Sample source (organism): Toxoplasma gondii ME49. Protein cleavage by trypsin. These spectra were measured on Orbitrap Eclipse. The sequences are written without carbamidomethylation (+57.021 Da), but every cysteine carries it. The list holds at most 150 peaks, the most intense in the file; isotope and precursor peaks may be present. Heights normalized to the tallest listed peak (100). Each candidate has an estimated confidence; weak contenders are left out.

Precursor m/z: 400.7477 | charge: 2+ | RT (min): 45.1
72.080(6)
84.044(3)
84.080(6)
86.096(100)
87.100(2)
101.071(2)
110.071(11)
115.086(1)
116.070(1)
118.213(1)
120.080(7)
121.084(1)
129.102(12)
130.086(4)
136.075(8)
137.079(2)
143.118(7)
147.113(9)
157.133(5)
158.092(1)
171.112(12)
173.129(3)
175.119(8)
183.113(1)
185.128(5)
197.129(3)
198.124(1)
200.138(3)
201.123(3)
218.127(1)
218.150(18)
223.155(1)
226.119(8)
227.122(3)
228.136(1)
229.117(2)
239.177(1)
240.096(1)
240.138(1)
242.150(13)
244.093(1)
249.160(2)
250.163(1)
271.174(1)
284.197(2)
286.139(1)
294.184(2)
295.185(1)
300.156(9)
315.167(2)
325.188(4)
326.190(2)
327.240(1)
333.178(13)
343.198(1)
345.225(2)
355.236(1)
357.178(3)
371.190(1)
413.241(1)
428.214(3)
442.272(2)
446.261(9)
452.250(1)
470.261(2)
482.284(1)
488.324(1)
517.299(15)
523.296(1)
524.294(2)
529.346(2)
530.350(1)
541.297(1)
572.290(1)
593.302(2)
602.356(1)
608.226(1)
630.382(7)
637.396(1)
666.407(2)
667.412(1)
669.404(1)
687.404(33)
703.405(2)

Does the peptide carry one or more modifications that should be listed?
No, there is none to report.

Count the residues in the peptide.
It has 8 residues.

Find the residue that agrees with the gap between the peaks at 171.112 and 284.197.
The spacing comes out at 113.085. That corresponds to leucine or isoleucine (L/I), residue mass 113.084.

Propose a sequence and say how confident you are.
1) IGLALDAK	0.99

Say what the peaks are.
- 86.096: immonium L/I
- 687.404: y7
- 218.150: y2
- 517.299: y5
- 242.150: internal-GLA
- 333.178: y3
- 129.102: y1-H2O
- 171.112: b2
- 147.113: y1
- 446.261: y4
- 300.156: internal-ALD
- 143.118: a2
- 630.382: y6
- 84.080: immonium K-NH3
- 185.128: internal-LA
- 157.133: internal-LA-CO
- 130.086: y1-NH3
- 201.123: y2-NH3
- 200.138: y2-H2O
- 229.117: internal-LD
- 87.100: immonium L/I+i
- 284.197: b3
- 315.167: y3-H2O
- 327.240: a4
- 371.190: internal-ALDA
- 355.236: b4
- 413.241: internal-LALD